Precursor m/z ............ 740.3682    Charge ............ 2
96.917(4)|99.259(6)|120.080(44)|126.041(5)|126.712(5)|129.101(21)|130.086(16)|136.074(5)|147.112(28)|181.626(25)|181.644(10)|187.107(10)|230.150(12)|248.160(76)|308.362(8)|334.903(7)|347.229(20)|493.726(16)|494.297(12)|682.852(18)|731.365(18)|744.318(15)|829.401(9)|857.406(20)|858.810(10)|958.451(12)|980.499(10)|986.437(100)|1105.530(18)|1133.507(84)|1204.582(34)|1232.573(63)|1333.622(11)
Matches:
* DVERDEIEFVTK - 0.99
Molecular formula: C64H102N16O24 | Precursor error: -2.3 ppm | Cleavages seen: 8 of 11 | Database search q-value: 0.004 | Order taken from the database: V2-R4, D5-E6
Labelled peaks: 120.080 -> immonium F; 129.101 -> y1-H2O; 130.086 -> y1-NH3; 147.112 -> y1; 187.107 -> a2; 230.150 -> y2-H2O; 248.160 -> y2; 347.229 -> y3; 493.726 -> b8^2+; 494.297 -> y4; 682.852 -> y11^2+; 731.365 -> precursor-H2O^2+; 744.318 -> b6; 829.401 -> a7; 857.406 -> b7; 958.451 -> a8; 980.499 -> y8; 986.437 -> b8; 1133.507 -> b9; 1204.582 -> a10; 1232.573 -> b10; 1333.622 -> b11

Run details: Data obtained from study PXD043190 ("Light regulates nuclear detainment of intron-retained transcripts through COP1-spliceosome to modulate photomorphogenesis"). Species: Arabidopsis thaliana. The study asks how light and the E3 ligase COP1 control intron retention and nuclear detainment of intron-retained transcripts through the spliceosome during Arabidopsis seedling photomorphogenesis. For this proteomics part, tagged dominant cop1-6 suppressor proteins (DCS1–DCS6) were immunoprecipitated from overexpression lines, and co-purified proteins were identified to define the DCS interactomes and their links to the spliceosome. Recorded for this sample: genotype: DCS1 overexpression (YFP tag); treatment: immunoprecipitation bait DCS1 (YFP tag). Proteins were proteolysed with trypsin. Fragmentation by HCD; spectra measured on Orbitrap Fusion.